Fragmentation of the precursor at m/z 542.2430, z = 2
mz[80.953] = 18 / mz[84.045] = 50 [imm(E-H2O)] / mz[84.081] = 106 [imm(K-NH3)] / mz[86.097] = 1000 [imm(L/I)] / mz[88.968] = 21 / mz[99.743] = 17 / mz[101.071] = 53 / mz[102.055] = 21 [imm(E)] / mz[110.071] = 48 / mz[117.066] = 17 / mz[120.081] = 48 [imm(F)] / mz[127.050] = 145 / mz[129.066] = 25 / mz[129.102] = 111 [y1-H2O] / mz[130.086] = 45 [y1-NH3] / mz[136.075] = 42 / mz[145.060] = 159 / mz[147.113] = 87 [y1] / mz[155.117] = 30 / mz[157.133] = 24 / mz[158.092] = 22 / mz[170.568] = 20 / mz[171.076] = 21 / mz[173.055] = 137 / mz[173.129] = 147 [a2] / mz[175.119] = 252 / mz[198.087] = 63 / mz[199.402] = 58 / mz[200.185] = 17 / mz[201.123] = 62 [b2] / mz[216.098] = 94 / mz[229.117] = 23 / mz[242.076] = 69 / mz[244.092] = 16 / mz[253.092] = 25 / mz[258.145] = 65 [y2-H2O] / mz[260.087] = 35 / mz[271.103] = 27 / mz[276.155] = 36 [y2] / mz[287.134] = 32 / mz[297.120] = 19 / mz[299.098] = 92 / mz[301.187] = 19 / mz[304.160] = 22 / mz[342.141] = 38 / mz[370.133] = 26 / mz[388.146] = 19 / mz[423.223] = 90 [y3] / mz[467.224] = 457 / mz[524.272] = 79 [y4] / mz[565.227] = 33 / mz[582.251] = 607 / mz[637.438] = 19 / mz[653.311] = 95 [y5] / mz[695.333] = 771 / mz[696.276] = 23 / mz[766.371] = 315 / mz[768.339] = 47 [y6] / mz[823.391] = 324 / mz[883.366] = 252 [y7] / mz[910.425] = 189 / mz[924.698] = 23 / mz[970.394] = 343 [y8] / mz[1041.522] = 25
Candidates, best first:
1) LSDDETFEK: secure, 99%
Mods: none
Chemical formula: C46H70N10O20
Theoretical neutral mass: 1082.4768 Da
Bond coverage: 8 of 8
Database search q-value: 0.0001
Neutral mass: 1082.471 Da
Residues whose order the peaks leave open: none
Another precursor seems to contribute: GDSGALDYER, 2+, precursor 541.74. Ions: 173.06 b2; 175.12 y1; 260.09 b3; 304.16 y2; 388.15 b5; 467.22 y3; 582.25 y4; 695.33 y5; 766.37 y6; 823.39 y7; 910.43 y8

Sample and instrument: Origin (species): Schistosoma mansoni. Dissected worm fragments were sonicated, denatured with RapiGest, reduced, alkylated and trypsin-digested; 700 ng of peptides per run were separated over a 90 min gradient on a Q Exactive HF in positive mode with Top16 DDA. Cleavage enzyme: trypsin. Data acquired on Q Exactive HF.